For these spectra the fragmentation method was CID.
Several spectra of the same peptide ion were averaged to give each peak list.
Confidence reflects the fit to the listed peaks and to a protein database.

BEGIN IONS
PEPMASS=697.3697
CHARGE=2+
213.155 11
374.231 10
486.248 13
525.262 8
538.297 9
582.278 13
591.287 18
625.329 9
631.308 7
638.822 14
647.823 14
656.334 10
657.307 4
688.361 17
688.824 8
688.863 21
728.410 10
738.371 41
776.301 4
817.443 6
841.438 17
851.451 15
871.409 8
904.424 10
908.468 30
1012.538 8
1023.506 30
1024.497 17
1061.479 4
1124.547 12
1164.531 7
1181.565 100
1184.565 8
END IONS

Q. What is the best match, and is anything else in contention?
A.
- VLGTDGLNSYLNK | confident

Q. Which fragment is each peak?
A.
374.231: y(3)
738.371: y(6)
851.451: y(7)
908.468: y(8)
1023.506: y(9)
1124.547: y(10)
1181.565: y(11)
591.287: y(11)++
647.823: y(12)++
213.155: b(2)
486.248: b(5)
1164.531: y(11)-NH3
582.278: y(11)-H2O++
638.822: y(12)-H2O++
525.262: b(6)-H2O
688.361: parent-H2O++
688.863: parent-NH3++
1024.497: y(9) M+1